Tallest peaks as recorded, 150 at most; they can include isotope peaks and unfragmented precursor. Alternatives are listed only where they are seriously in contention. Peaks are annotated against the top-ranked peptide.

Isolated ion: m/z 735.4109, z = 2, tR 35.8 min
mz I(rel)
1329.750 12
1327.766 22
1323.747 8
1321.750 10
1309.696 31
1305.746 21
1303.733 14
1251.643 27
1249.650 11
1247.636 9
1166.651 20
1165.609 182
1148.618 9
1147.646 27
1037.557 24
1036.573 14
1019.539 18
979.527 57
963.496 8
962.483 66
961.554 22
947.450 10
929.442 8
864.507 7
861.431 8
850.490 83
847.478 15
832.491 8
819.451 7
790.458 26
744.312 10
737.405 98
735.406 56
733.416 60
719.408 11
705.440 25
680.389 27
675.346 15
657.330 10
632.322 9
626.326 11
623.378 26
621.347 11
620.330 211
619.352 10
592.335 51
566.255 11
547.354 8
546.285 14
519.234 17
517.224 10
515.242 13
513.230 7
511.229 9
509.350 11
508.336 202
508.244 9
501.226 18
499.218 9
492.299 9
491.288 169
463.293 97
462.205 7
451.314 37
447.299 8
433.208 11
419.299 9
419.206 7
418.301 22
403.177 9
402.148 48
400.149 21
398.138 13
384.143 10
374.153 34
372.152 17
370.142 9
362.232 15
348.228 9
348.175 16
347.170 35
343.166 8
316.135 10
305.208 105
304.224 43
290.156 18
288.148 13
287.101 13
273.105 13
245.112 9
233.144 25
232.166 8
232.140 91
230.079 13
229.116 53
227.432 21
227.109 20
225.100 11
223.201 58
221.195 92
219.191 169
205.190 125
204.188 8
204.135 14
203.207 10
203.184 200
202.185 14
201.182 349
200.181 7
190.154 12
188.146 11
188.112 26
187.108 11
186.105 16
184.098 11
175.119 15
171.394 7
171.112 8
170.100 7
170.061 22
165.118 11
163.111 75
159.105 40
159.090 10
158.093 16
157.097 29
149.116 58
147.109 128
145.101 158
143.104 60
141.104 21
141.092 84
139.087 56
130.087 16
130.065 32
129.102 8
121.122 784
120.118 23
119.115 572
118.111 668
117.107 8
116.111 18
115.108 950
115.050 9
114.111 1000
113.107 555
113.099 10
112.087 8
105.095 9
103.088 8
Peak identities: 451.314: y1+; 508.336: y2+; 680.389: y4+; 737.405: y5+; 850.490: y6+; 979.527: y7+; 491.288: b1+; 620.330: b2+; 733.416: b3+; 962.483: b6+; 463.293: a1+; 592.335: a2+; 735.406: p++; 159.090: Imm-W; 305.208: tag ion; 113.107: tag reporter; 114.111: tag reporter; 115.108: tag reporter; 116.111: tag reporter; 117.107: tag reporter; 118.111: tag reporter; 119.115: tag reporter; 120.118: tag reporter; 121.122: tag reporter
Peptide candidates:
1. (itraq8)-WELGGDGK(itraq8) | high, 99%
Modifications: an iTRAQ 8-plex tag on the N-terminus and an iTRAQ 8-plex tag on K8; Calculated monoisotopic mass: 1468.8136 Da; Precursor error: -4.3 ppm; Share of listed intensity explained: 62%; Bond coverage: 6 of 7; Observed mass: 1468.807 Da

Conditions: Taxon: Capra hircus. Recorded for this sample: strain: Anhui white goat; material: ovary; itraq mix: prepubertal and pubertal ovaries. The protease used was trypsin. Acquired on Q Exactive HF.